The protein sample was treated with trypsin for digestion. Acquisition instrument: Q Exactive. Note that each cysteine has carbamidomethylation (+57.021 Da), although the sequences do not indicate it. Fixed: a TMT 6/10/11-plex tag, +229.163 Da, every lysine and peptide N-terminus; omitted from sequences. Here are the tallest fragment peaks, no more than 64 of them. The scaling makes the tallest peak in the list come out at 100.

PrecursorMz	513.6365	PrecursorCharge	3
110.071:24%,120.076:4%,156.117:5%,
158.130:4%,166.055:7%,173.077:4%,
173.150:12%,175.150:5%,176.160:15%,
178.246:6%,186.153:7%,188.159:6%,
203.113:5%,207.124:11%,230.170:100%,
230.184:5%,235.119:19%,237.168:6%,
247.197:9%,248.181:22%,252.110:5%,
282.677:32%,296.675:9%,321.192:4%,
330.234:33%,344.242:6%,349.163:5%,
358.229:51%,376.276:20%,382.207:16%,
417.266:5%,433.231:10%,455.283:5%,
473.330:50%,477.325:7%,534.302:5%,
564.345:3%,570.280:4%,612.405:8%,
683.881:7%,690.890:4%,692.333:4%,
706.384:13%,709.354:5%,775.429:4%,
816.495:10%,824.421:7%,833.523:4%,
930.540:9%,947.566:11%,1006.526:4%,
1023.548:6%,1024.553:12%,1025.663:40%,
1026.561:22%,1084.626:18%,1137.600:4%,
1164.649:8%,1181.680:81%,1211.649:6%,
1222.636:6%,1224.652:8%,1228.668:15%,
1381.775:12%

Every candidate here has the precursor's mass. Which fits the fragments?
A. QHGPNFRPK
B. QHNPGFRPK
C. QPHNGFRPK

Choice C (QPHNGFRPK).

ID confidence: confident
Ion assignments:
imm H 110.071
PH-CO internal 207.124
whole tag 230.170
PH internal 235.119
y2^2+ 237.168
HN internal 252.110
b3^2+ 296.675
a1 330.234
PHN internal 349.163
b1 358.229
y1 376.276
b5^2+ 382.207
y5^2+ 417.266
b2 455.283
y2 473.330
y7-NH3^2+ 534.302
a3 564.345
y3-NH3 612.405
b4 706.384
PHNGFR internal 709.354
y5-NH3 816.495
y5 833.523
y6-NH3 930.540
y6 947.566
y7 1084.626
y8-NH3 1164.649
y8 1181.680